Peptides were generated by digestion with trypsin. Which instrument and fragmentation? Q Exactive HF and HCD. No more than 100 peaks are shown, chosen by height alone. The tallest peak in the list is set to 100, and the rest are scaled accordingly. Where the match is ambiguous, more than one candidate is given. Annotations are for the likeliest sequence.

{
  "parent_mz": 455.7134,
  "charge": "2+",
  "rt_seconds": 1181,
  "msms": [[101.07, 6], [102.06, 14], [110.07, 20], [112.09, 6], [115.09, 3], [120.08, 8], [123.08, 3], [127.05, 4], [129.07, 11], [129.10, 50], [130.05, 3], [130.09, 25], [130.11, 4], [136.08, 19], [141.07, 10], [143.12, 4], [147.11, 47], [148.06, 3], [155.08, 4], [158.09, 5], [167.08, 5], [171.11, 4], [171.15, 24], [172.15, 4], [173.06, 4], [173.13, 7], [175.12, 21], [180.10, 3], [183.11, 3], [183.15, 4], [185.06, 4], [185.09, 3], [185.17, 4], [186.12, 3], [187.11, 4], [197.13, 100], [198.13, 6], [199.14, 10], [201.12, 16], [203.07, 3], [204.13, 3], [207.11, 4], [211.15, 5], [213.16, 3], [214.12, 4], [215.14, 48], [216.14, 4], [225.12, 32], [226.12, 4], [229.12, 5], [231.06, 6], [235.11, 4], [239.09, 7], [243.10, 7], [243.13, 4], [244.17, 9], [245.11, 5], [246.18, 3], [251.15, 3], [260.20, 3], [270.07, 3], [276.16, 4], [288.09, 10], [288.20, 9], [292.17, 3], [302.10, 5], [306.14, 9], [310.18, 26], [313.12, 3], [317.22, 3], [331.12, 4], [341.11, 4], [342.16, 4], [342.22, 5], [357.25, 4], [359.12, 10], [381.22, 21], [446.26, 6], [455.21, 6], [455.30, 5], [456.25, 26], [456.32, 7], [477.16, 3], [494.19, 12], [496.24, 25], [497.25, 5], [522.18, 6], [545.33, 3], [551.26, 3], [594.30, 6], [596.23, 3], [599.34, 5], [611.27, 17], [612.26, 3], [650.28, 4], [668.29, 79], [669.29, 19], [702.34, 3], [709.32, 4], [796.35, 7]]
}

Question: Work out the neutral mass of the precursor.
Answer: 909.412 Da = 2 × (m/z − 1.00728).

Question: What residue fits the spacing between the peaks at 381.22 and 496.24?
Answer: Peak-to-peak difference 115.02; matches aspartate (D), residue mass 115.03.

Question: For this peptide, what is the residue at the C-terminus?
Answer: Lysine (K).

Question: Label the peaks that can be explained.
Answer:
  147.11 y1+ +K
  310.18 y2+ +Y
  381.22 y3+ +A
  496.24 y4+ +D
  611.27 y5+ +N[+0.9840]
  306.14 y5++
  668.29 y6+ +G
  243.13 b2+ +EL
  129.10 y1-H2O+
  130.09 y1-NH3+
  292.17 y2-H2O+
  650.28 y6-H2O+
  225.12 b2-H2O+
  102.06 a1+
  215.14 a2+
  288.09 internal-GN[+0.9840]D
  302.10 internal-N[+0.9840]DA
  359.12 internal-GN[+0.9840]DA
  136.08 imm Y
  130.11 y1-H2O+ M+1
  497.25 y4+ M+1
  669.29 y6+ M+1

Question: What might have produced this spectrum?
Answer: ELGN[+0.9840]DAYK [secure, 99%]

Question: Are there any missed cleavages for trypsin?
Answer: Count: 0.